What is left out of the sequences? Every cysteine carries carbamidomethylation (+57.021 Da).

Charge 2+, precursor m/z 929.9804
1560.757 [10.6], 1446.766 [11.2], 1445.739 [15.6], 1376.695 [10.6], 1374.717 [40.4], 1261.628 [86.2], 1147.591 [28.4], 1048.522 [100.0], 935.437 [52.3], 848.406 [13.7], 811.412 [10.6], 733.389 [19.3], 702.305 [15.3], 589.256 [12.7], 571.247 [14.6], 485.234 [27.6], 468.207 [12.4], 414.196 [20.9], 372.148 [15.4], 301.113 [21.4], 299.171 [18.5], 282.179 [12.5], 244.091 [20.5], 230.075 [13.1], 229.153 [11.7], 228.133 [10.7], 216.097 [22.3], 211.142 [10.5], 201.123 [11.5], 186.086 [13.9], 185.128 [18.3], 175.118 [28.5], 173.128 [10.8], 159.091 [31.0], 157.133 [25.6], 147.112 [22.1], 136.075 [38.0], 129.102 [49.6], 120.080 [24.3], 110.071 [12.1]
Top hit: ALNDAINVLSDEQTSLR
Match confidence: secure, 99%
Mods: none
Matched intensity: 59%
Backbone bonds with an ion: 10 of 16
Ions assigned:
ion	m/z
a2	157.133
LS-CO internal	173.128
y1	175.118
b2	185.128
LS internal	201.123
LN internal	228.133
ND internal	230.075
b3	299.171
NDA internal	301.113
b4	414.196
b5-NH3	468.207
b5	485.234
y7	848.406
y8	935.437
y9	1048.522
y10	1147.591
y11	1261.628
y12	1374.717
y13	1445.739

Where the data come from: Sample conditions: organism: human gut metagenome; material: feces (ex vivo cultured gut microbiota). Protein digestion was performed with trypsin. Acquired on Orbitrap Exploris 480 with HCD.